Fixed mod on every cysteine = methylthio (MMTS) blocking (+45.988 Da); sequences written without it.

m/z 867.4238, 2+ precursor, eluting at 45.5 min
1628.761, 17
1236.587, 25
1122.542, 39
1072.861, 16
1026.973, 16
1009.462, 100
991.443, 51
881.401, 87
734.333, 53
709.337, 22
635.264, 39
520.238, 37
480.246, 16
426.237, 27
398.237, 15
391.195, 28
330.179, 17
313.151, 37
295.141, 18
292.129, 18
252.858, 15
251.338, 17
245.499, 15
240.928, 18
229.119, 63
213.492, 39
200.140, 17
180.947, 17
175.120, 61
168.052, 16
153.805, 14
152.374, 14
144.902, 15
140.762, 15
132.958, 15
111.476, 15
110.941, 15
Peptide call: LDAPTNLQFVN[+0.9840]ETDR
ID confidence: almost certain, 99%
Next best: none in contention
Modifications: deamidation on N11; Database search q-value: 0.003; Protein: Fibronectin (Fn1, P11276); Position in protein: 996-1010; Neutral mass: 1732.833 Da; Residues the ladder does not order: L1-D2, A3-T5, T13-D14
Assigned peaks: 175.120 y1, 229.119 b2, 295.141 internal PTN-H2O, 313.151 internal PTN, 391.195 y3, 426.237 internal PTNL, 480.246 b5-H2O, 520.238 y4, 635.264 y5, 709.337 y12-NH3++, 734.333 y6, 881.401 y7, 991.443 y8-H2O, 1009.462 y8, 1122.542 y9, 1236.587 y10

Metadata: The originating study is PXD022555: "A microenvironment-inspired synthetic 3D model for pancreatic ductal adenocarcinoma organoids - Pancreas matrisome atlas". The specimen is from Mus musculus. Atlas of the normal mouse pancreas matrisome, built to inform a synthetic 3D matrix for pancreatic ductal adenocarcinoma organoids. Extracellular matrix proteins from normal pancreata of 10 C57BL/6 mice were profiled by label-free LC-MS/MS. The sample: strain: C57BL/6; material: pancreas; health: normal; extract: extracellular matrix proteins. Protease for the digest: trypsin. MS/MS acquired on Q Exactive HF-X.